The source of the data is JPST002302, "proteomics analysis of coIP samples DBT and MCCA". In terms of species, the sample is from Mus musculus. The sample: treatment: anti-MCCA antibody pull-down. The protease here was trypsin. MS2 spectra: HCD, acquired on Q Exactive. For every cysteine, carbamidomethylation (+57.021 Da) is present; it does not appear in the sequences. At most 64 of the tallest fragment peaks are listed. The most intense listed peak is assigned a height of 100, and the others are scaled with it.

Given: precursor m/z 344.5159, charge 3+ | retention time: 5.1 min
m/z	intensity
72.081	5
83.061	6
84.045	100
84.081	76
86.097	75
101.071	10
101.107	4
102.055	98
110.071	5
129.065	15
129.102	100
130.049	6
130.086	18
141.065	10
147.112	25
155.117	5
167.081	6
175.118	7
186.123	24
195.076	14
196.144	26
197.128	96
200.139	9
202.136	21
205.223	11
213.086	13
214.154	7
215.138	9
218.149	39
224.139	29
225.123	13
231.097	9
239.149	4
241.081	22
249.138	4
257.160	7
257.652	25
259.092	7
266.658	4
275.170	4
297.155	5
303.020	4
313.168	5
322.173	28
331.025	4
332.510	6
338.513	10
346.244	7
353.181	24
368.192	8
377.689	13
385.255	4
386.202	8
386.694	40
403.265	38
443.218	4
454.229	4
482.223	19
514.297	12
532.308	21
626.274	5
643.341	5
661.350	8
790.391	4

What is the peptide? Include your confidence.
QLEEEGKAK
Confidence: confident, 99%
Not ruled out: none found

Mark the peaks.
y_1-18 = 129.10; imm E-18 = 84.05; imm E = 102.06; imm K-17 = 84.08; imm L/I = 86.10; y_7-18^2 = 386.69; y_2 = 218.15; y_4 = 403.27; b_2-18 = 224.14; y_6-18^2 = 322.17; y_5-18^2 = 257.65; y_1 = 147.11; b_3-18 = 353.18; y_4^2 = 202.14; y_5 = 532.31; b_4-18 = 482.22; y_1-17 = 130.09; b_2-17 = 225.12; y_5-18 = 514.30; a_1 = 101.07; parent-18^3 = 338.51; y_2-18 = 200.14; y_6 = 661.35; int. EGKA = 386.20; a_2 = 214.15; int. GKA = 257.16; y_3 = 346.24; y_6-18 = 643.34; y_4-18 = 385.26; y_7 = 790.39; imm K = 101.11; b_8^2 = 443.22; y_5^2 = 266.66

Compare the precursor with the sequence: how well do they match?
The calculated value is m/z 344.5171, and the resulting error is -3.5 ppm.